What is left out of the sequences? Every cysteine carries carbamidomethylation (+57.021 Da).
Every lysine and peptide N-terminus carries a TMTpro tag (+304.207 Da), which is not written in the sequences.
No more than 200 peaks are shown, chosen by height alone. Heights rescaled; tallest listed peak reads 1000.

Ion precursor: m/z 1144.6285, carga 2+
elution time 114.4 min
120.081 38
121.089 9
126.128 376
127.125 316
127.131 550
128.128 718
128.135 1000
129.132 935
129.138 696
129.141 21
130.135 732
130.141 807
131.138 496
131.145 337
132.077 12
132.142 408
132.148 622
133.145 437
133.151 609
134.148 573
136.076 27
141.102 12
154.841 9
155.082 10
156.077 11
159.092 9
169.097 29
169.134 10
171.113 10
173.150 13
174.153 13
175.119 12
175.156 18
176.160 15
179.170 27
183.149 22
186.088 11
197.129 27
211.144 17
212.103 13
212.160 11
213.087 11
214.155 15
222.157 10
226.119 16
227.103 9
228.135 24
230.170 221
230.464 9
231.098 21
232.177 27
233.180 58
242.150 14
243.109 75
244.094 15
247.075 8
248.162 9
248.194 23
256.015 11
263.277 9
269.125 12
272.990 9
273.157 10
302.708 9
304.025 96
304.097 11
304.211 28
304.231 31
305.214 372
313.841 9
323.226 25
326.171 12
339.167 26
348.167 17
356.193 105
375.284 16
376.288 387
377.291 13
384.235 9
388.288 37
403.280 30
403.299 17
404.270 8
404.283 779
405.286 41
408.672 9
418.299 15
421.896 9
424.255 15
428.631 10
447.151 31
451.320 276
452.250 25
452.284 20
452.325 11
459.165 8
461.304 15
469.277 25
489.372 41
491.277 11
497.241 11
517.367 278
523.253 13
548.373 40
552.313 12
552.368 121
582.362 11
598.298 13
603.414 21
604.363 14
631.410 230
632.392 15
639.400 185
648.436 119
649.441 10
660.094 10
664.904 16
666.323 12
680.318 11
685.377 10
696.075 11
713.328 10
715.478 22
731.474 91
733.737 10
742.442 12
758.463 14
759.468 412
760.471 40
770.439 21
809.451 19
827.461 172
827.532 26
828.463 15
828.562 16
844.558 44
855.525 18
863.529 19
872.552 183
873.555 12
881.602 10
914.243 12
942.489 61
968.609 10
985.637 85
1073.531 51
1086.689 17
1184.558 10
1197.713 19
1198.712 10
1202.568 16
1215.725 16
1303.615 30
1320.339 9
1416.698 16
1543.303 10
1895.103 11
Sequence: VINQILTEMDGMSTK
Certainty: very high
Close rivals: n/a
Modifications: only the fixed ones | Elemental formula: C86[13C]14H172N20[15N]4O31S2 | Precursor error: +0.5 ppm | Intensity explained: 88% | Cleavages seen: 14 of 14 | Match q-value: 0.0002 | From protein: Transitional endoplasmic reticulum ATPase (Vcp, P46462) | Residues: 600-614 | Order not fixed by the main ion series: none
Annotation: 451.320 = y1, 552.368 = y2, 639.400 = y3, 770.439 = y4, 827.461 = y5, 942.489 = y6, 1073.531 = y7, 1202.568 = y8, 1303.615 = y9, 1416.698 = y10, 404.283 = b1, 517.367 = b2, 631.410 = b3, 759.468 = b4, 872.552 = b5, 985.637 = b6, 1086.689 = b7, 1215.725 = b8, 809.451 = y5-H2O, 1184.558 = y8-H2O, 742.442 = b4-NH3, 855.525 = b5-NH3, 968.609 = b6-NH3, 1197.713 = b8-H2O, 376.288 = a1, 489.372 = a2, 603.414 = a3, 731.474 = a4, 844.558 = a5, 213.087 = TE-H2O internal, 214.155 = QI-CO internal, 228.135 = IN internal, 231.098 = TE internal, 242.150 = QI internal, 243.109 = NQ internal, 247.075 = MD internal, 304.097 = MDG internal, 356.193 = INQ internal, 469.277 = INQI internal, 305.214 = intact tag, 126.128 = tag reporter, 127.125 = tag reporter, 127.131 = tag reporter, 128.128 = tag reporter, 128.135 = tag reporter, 129.132 = tag reporter, 129.138 = tag reporter, 129.141 = tag reporter, 130.135 = tag reporter, 130.141 = tag reporter, 131.138 = tag reporter, 131.145 = tag reporter, 132.142 = tag reporter, 132.148 = tag reporter, 133.145 = tag reporter, 133.151 = tag reporter, 134.148 = tag reporter, 377.291 = a1 isotope, 405.286 = b1 isotope, 452.325 = y1 isotope, 760.471 = b4 isotope, 828.463 = y5 isotope, 873.555 = b5 isotope, 1198.712 = b8-H2O isotope

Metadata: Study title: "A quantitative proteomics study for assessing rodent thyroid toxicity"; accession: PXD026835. The sample originates from Rattus norvegicus. Sample details: strain: Wistar (RjHan:WI), male; material: liver; fraction: 1. Digestion was done with trypsin. For these measurements the instrument was Q Exactive HF and fragmentation was done by HCD.